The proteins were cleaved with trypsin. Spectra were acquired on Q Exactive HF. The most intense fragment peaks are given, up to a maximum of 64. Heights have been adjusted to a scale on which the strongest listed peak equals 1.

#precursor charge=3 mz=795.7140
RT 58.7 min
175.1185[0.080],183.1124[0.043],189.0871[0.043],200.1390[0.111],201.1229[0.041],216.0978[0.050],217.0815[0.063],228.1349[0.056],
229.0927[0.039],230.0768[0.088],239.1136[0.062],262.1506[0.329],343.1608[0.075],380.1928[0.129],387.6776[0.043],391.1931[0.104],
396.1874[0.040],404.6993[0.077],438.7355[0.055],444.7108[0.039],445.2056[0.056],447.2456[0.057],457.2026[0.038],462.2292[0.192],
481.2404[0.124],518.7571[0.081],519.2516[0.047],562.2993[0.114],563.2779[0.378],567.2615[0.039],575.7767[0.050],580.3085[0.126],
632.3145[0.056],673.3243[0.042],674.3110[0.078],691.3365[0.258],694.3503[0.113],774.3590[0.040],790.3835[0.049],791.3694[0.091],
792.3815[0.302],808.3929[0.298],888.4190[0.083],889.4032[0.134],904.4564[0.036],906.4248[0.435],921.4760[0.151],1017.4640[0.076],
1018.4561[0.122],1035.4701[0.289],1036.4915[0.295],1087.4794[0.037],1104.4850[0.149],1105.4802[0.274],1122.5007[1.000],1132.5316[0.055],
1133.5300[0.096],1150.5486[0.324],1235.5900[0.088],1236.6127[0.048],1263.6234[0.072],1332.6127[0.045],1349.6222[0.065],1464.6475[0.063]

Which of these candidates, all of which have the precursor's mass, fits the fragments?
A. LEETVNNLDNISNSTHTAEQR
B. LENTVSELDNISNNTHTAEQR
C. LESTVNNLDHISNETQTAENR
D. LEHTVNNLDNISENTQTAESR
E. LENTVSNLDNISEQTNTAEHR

Choice D, LEHTVNNLDNISENTQTAESR.

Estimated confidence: confident, 99%
Marked peaks:
175.1185  y1
262.1506  y2
391.1931  y3
462.2292  y4
563.2779  y5
691.3365  y6
792.3815  y7
906.4248  y8
1035.4701  y9
1122.5007  y10
1235.5900  y11
1349.6222  y12
1464.6475  y13
380.1928  b3
481.2404  b4
580.3085  b5
694.3503  b6
808.3929  b7
404.6993  b7(2+)
921.4760  b8
518.7571  b9(2+)
1150.5486  b10
575.7767  b10(2+)
1263.6234  b11
632.3145  b11(2+)
445.2056  y4-17
673.3243  y6-18
674.3110  y6-17
888.4190  y8-18
889.4032  y8-17
444.7108  y8-18(2+)
1017.4640  y9-18
1104.4850  y10-18
1105.4802  y10-17
562.2993  b5-18
790.3835  b7-18
791.3694  b7-17
396.1874  b7-17(2+)
904.4564  b8-17
1132.5316  b10-18
1133.5300  b10-17
567.2615  b10-17(2+)
183.1124  internal-TV-18
189.0871  internal-SE-28
200.1390  internal-NL-28
201.1229  internal-TV
216.0978  internal-NT
217.0815  internal-SE
228.1349  internal-NL
229.0927  internal-NN
230.0768  internal-DN
239.1136  internal-HT
343.1608  internal-NLD
457.2026  internal-NNLD
519.2516  b9(2+) 13C
1236.6127  y11 13C